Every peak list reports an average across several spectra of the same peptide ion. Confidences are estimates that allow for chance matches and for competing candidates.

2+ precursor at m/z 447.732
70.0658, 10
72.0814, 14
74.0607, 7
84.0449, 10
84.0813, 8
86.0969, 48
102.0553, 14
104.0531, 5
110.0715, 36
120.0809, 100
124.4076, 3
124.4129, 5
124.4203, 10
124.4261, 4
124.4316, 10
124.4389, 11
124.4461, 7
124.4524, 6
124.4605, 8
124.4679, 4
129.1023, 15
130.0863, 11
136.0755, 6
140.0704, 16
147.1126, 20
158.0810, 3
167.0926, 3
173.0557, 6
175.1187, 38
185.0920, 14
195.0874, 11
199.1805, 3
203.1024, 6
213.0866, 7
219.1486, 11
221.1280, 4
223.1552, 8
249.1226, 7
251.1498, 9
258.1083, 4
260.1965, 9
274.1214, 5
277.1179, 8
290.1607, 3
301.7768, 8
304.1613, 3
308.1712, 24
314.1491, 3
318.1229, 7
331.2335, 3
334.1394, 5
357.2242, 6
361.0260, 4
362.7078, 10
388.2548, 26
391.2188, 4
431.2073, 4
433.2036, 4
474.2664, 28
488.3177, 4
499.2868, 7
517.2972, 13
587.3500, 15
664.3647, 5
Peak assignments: 147.1126 (y1 +K), 260.1965 (y2 +L), 331.2335 (y3 +A), 388.2548 (y4 +G), 517.2972 (y5 +E), 664.3647 (y6 +F), 129.1023 (y1-H2O), 130.0863 (y1-NH3), 499.2868 (y5-H2O), 213.0866 (b2-H2O), 102.0553 (a1), 203.1024 (a2), 258.1083 (internal EGA), 334.1394 (internal FEG), 74.0607 (imm T), 84.0449 (imm E-H2O), 84.0813 (imm K-NH3), 86.0969 (imm L/I), 120.0809 (imm F)
Peptide: ETFEGALK (confidence 99%)
Modified residues: none
Molecular formula: C40H63N9O14
Theoretical neutral mass: 893.4494 Da
Cleavages seen: 6 of 7
From protein: Glutathione-regulated potassium-efflux system protein KefC (kefC, P03819)
Organism: Escherichia coli
Order not shown by the fragments: E1-T2

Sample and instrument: Origin (species): Escherichia coli. Precursor fragmentation: HCD.